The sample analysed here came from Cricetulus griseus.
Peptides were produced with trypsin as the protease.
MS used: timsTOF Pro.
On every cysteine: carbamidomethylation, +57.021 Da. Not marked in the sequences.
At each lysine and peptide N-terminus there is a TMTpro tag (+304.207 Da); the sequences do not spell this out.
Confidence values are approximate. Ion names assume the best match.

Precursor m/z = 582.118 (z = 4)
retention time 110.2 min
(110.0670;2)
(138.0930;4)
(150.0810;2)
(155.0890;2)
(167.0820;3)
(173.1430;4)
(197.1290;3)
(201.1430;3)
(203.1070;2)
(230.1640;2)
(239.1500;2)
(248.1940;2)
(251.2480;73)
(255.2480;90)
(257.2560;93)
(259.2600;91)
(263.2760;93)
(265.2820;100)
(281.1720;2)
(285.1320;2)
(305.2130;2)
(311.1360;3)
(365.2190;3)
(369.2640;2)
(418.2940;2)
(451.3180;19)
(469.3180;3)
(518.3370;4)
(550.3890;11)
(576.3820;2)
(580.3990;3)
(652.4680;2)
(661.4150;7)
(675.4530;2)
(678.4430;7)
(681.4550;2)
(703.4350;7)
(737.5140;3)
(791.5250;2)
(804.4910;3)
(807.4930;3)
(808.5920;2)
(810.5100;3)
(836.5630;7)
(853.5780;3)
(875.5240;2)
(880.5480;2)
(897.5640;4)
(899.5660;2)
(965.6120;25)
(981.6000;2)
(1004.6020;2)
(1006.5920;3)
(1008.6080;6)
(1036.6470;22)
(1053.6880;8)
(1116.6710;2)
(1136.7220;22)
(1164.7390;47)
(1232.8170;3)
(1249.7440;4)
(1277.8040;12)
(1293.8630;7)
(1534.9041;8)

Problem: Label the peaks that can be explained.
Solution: y1 451.32, y2 550.39, y3 678.44, y4 791.53, b1 737.51, b1 2+ 369.26, b3 965.61, b4 1036.65, b5 1164.74, b6 1277.80, b7 2+ 703.44, b8 1534.90, y3-NH3 661.42, a2 808.59, a5 1136.72, whole tag 305.21

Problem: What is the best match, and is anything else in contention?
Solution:
* KVEAQLQELQVK (very likely)